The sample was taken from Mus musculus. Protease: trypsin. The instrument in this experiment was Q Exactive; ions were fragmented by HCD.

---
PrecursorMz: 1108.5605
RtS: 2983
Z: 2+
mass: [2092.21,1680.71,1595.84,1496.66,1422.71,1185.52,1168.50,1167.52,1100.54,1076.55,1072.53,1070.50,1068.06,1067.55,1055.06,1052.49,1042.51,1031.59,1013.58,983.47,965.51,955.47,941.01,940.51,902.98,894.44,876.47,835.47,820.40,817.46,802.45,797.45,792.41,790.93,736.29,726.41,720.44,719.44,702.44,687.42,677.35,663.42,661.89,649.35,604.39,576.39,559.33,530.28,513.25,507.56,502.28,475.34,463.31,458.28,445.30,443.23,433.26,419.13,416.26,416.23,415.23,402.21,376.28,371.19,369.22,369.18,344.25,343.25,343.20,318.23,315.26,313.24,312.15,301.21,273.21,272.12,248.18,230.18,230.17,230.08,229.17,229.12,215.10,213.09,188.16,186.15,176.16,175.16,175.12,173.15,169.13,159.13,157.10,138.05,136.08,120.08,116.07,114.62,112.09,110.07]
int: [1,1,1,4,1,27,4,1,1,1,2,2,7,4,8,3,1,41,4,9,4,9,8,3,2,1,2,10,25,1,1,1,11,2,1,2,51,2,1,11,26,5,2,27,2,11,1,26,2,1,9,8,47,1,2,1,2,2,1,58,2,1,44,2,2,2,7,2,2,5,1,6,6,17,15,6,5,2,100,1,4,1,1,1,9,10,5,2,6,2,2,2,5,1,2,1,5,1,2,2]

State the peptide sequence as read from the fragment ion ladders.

Precursor m/z 1108.5605 at 2+ works out to 2215.106 Da neutral mass.

y series, reading in from the C-terminus, initial value water plus a proton (19.018):
y1 376.28: +357.26 = K(+229.16)
y2 463.31: +87.03 = S
y3 576.39: +113.08 = L/I
y4 663.42: +87.03 = S
y5 720.44: +57.02 = G
y6 835.47: +115.03 = D
y8 1031.59: +196.12 = tentatively P + V, order unknown
Interval from the last y ion to the full peptide (MH+): 1184.52 = an unresolved gap

Here is the b series, read from the N-terminus and starting from a proton (1.007):
b1 301.21: +300.20 = A with the terminal +229.16
b2 416.23: +115.02 = D
b3 530.28: +114.05 = N
b4 677.35: +147.07 = F
b5 820.40: +143.05 = E(+14.02)
b6 983.47: +163.07 = Y
b7 1070.50: +87.03 = S
b8 1185.52: +115.02 = D
b ion 1496.66: +311.14 = an unresolved gap

So far the sequence reads [TMT6plex]-ADNFE[Methyl]YSD[196.12 Da]DGSLSK[TMT6plex], with masses in place of the unread parts. L = Leu or Ile.

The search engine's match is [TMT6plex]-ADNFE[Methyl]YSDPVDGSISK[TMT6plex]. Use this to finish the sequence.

Gap 196.12 -> PV (196.121)
Peptide mass: 2215.105 Da (calculated).

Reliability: fairly confident, 90%
Marked peaks:
  120.08 imm F
  136.08 imm Y
  213.09 internal DP
  215.10 internal VD
  230.08 internal DN
  230.17 intact tag
  272.12 internal VDG
  273.21 a1
  301.21 b1
  312.15 internal DPV
  369.18 internal PVDG
  376.28 y1
  416.23 b2
  445.30 y2-H2O
  463.31 y2
  502.28 a3
  513.25 b3-NH3
  530.28 b3
  576.39 y3
  649.35 a4
  663.42 y4
  677.35 b4
  702.44 y5-H2O
  720.44 y5
  792.41 a5
  817.46 y6-H2O
  820.40 b5
  835.47 y6
  955.47 a6
  983.47 b6
  1013.58 y8-H2O
  1031.59 y8
  1042.51 a7
  1052.49 b7-H2O
  1070.50 b7
  1167.52 b8-H2O
  1168.50 b8-NH3
  1185.52 b8
  1496.66 b11